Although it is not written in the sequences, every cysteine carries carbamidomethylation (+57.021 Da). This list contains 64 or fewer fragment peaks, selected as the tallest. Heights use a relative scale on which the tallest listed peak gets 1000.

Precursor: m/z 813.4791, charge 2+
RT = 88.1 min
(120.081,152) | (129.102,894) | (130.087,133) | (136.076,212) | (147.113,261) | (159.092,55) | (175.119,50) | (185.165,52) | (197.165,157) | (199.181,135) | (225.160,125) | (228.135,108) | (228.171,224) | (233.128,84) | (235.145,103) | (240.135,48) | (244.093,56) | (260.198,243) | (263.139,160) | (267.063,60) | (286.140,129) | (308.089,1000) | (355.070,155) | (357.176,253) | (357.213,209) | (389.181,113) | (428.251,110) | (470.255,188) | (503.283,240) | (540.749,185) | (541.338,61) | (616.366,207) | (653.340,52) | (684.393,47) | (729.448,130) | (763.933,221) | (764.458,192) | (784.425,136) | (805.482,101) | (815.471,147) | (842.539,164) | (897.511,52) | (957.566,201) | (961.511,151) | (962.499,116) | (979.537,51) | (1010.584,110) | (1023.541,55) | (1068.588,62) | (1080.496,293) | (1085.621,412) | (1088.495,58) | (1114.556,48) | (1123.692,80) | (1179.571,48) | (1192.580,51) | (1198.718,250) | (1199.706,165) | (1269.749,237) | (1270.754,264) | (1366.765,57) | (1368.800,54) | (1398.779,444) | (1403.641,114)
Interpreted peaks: y1-H2O (129.102); y1-NH3 (130.087); y1 (147.113); b2 (228.171); y2 (260.198); int LQD (357.176); b3 (357.213); b4 (428.251); y4 (503.283); b5 (541.338); y5 (616.366); y6 (729.448); y13^2 (763.933); b7 (784.425); y7 (842.539); b8 (897.511); y8 (957.566); b9 (1010.584); y9-NH3 (1068.588); y9 (1085.621); b10 (1123.692); y10 (1198.718); y11 (1269.749); y11 M+1 (1270.754); b12 (1366.765); y12 (1398.779)
Interpretation: VKEALQDILLNEIK
Confidence in the match: 0.99
Other candidates: n/a
Molecular formula: C73H128N18O23
Monoisotopic mass: 1624.9400 Da
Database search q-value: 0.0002
Species: Ixodes scapularis
Neutral mass: 1624.944 Da
Residues the ladder does not order: N11-E12

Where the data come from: Sample conditions: organism: Ixodes scapularis; material: saliva. Protease: trypsin. Instrument for these spectra: Q Exactive.